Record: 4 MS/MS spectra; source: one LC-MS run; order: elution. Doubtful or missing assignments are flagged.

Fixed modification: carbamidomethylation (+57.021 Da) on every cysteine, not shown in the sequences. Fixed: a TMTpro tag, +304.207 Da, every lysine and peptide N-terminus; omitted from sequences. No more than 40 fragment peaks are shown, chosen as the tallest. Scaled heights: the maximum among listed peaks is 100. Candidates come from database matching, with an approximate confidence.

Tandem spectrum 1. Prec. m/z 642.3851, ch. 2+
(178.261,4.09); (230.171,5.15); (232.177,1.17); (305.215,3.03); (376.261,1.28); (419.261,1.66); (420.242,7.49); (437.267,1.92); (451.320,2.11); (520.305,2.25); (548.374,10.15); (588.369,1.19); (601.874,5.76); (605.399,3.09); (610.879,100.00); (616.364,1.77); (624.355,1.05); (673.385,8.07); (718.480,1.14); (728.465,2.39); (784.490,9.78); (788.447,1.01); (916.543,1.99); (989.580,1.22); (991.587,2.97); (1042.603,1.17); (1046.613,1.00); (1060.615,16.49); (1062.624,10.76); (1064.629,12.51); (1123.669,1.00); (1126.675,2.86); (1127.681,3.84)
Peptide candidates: not identified
Measured neutral mass: 1282.756 Da

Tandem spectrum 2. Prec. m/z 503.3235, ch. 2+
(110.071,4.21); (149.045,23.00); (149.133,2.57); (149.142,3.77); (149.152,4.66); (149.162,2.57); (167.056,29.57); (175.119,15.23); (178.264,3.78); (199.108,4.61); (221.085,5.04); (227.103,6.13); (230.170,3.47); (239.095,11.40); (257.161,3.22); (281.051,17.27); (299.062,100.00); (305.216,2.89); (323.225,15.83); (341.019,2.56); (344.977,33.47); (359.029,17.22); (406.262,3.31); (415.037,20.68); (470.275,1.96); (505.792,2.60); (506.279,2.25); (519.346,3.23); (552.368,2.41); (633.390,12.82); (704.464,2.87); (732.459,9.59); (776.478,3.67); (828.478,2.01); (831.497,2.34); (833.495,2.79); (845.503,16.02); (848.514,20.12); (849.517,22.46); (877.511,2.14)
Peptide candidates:
1. AGSLVVR, 50%
Measured neutral mass: 1004.632 Da
Annotated peaks: 175.119 y_1, 257.161 y_2-NH3, 305.216 intact tag, 633.390 b_4, 704.464 a_5, 732.459 b_5

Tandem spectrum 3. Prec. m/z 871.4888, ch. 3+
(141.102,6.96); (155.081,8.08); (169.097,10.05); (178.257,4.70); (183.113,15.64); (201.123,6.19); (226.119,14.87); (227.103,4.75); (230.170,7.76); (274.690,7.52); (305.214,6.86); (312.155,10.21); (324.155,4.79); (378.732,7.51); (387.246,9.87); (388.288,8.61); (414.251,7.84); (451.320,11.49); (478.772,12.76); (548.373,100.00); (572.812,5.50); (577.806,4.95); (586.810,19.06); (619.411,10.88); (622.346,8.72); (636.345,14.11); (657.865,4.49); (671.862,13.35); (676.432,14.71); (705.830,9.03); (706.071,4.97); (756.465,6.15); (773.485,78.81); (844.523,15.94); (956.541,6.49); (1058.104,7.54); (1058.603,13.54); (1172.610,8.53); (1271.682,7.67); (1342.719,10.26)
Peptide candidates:
1. RIIDINSPGPCYFLNPK, 45%
2. PHSTQFLPPVEMIGPGAPK as its M+1 isotope, 25%
More than one sequence is compatible with the scan.
Measured neutral mass: 2611.445 Da
Annotated peaks for the first candidate: 274.690 y_2(2+), 305.214 intact tag, 451.320 y_1, 548.373 y_2, 671.862 y_8(2+), 1342.719 y_8

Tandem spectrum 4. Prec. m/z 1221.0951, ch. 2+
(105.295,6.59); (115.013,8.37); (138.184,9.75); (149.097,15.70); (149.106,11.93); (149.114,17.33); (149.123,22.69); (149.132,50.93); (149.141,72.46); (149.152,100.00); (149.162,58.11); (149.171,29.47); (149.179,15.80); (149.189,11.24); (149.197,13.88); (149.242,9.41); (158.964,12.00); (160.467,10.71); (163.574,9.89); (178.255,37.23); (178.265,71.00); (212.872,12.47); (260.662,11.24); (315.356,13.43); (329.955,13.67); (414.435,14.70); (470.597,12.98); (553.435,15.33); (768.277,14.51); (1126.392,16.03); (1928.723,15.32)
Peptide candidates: none found
Measured neutral mass: 2440.176 Da

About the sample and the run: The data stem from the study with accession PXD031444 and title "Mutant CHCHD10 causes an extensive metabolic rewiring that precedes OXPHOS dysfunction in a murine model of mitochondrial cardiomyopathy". The origin of the sample is Mus musculus. The study asks how mutant CHCHD10 drives metabolic rewiring and the mitochondrial integrated stress response in the heart before bioenergetic failure. Heart tissue from CHCHD10 knock-in mutant mice and wild-type controls was profiled by proteomics. Sample conditions: material: heart. The proteins were cleaved with trypsin. Tandem mass spectra were obtained on Orbitrap Fusion Lumos by means of HCD fragmentation.